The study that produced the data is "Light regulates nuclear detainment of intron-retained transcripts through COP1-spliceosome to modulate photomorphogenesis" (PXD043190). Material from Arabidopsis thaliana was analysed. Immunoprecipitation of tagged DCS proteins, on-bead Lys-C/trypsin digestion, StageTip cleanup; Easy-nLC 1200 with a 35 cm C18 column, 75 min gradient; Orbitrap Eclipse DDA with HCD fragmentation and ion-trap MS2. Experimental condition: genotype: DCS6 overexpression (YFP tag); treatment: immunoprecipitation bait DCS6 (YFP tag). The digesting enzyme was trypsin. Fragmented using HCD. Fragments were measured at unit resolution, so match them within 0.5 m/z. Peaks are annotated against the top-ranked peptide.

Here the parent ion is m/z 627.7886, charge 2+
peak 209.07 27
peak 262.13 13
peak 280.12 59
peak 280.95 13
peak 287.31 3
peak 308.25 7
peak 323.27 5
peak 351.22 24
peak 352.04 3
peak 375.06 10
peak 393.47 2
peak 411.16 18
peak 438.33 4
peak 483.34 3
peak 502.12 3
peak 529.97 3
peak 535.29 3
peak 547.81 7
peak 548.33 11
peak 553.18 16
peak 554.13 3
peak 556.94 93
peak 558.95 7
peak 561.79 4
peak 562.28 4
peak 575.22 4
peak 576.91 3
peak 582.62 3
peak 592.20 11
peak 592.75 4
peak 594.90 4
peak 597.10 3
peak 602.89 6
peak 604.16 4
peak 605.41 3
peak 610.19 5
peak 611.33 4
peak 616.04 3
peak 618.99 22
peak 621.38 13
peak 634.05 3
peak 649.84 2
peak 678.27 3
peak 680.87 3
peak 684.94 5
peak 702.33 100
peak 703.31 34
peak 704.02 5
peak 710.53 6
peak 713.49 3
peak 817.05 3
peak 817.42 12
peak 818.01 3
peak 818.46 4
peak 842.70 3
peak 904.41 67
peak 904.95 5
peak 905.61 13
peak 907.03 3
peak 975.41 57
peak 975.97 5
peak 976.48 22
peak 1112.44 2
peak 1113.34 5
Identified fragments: 375.06 [y3 +AER]; 702.33 [y6 +PTE]; 817.42 [y7 +D]; 904.41 [y8 +S]; 975.41 [y9 +A]; 1112.44 [y10 +H]; 556.94 [y10++]; 592.20 [y11++ +A]; 280.12 [b3 +AAH]; 351.22 [b4 +A]; 438.33 [b5 +S]; 553.18 [b6 +D]; 262.13 [b3-H2O]; 535.29 [b6-H2O]; 323.27 [a4]; 618.99 [precursor-H2O++]; 352.04 [b4 13C]; 554.13 [b6 13C]; 703.31 [y6 13C]
Sequence: AAHASDPTEAER - 0.99
Molecular formula: C50H79N17O21
Calculated monoisotopic mass: 1253.5636 Da
Cleavages seen: 7 of 11
Neutral mass: 1253.563 Da
Order not fixed by the main ion series: P7-E9, A10-R12